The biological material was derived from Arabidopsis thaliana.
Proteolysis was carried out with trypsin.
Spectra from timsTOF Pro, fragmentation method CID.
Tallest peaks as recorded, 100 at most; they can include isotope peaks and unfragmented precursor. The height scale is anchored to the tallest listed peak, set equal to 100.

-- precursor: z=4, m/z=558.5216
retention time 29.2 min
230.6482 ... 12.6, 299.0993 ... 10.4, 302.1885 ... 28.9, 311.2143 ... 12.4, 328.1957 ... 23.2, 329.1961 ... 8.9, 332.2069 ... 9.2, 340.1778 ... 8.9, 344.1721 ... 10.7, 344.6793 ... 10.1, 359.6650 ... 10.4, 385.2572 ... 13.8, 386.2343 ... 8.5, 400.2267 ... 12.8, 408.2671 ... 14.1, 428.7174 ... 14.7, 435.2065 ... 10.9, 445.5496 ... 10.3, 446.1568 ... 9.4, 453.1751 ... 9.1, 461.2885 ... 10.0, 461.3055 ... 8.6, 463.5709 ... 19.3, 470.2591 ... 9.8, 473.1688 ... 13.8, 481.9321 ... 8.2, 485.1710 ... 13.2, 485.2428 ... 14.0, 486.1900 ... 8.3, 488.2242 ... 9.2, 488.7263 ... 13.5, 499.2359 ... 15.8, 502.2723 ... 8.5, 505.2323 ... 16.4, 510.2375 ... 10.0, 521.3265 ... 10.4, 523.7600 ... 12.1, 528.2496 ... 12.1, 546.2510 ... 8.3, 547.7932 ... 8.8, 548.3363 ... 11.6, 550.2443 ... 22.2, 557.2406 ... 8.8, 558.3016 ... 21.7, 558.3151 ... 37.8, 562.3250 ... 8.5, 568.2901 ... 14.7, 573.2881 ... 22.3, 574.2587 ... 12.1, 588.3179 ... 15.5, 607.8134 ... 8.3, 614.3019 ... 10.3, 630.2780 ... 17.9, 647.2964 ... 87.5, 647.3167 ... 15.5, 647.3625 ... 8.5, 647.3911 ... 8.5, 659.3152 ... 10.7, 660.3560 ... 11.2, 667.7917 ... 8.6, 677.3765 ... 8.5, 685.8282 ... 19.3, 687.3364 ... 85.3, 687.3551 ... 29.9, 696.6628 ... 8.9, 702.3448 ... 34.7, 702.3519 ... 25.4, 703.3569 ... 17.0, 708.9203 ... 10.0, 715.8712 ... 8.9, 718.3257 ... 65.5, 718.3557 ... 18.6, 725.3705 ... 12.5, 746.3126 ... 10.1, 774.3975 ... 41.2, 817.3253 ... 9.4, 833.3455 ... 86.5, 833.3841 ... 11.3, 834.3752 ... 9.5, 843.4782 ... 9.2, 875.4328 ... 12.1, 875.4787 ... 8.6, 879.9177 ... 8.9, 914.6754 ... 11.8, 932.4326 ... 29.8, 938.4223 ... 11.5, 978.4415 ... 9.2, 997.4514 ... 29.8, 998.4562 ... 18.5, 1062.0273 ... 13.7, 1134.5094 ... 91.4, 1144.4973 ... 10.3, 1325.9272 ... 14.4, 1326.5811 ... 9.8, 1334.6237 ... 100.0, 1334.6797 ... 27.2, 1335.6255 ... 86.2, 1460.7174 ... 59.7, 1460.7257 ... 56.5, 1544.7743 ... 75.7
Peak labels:
b3-H2O 311.2143
b6^2 344.1721
y10^3 445.5496
int SEDN 446.1568
y7^2 499.2359
b5 573.2881
b6 687.3364
y7 997.4514
y7 iso1 998.4562
y8 1134.5094
y10 1334.6237
y10 iso1 1335.6255
y12 1544.7743
Candidate: LKSEDNPLSLHC(cam)EEKFER
Conf.: probable
Alternative assignments: n/a
Modifications: carbamidomethylation on C12
Chemical formula: C95H151N27O33S
Monoisotopic mass: 2230.0688 Da
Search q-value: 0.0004
Order not fixed by the main ion series: L1-D5, P7-L8, S9-L10, C12-R18